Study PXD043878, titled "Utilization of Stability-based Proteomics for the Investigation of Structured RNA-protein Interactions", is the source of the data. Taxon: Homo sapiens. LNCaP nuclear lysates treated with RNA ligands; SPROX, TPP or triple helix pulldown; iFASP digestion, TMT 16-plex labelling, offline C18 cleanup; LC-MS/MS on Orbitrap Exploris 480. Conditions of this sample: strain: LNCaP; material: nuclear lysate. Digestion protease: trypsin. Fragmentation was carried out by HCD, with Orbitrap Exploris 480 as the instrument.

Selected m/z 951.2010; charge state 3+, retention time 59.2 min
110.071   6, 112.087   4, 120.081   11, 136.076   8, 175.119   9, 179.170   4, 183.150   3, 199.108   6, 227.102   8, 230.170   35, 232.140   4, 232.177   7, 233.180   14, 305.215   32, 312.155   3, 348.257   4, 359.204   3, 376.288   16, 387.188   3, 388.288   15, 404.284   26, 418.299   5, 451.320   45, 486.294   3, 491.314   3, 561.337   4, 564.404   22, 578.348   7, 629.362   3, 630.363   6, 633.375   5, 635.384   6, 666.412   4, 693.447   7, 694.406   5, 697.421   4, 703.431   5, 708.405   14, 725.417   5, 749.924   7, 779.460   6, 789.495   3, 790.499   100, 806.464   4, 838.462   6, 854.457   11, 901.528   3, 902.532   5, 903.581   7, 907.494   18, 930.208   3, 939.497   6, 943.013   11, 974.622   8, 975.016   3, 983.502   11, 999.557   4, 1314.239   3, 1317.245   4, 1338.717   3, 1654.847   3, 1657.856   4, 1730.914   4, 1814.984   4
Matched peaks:
m/z 451.320: y1
m/z 564.404: y2
m/z 693.447: y3
m/z 790.499: y4
m/z 903.581: y5
m/z 974.622: y6
m/z 404.284: b1
m/z 491.314: b2
m/z 578.348: b3
m/z 725.417: b4
m/z 854.457: b5
m/z 983.502: b6
m/z 708.405: b7++
m/z 838.462: b9++
m/z 939.497: b11++
m/z 975.016: b12++
m/z 376.288: a1
m/z 697.421: a4
m/z 199.108: int. PE-CO
m/z 227.102: int. PE
m/z 387.188: int. ISDA
m/z 120.081: F immonium
m/z 305.215: tag ion
Likeliest peptide: (+304.21)-VSSFEEK(+304.21)M(+15.99)ISDAIPELK(+304.21)
Assignment confidence: 99%
Calculated mass: 2850.5870 Da | Matched intensity: 59% | Cleavages seen: 14 of 16 | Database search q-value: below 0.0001 | Protein: Malate dehydrogenase, mitochondrial (MDH2, P40926) | Residues: 308-324 | Observed mass: 2850.581 Da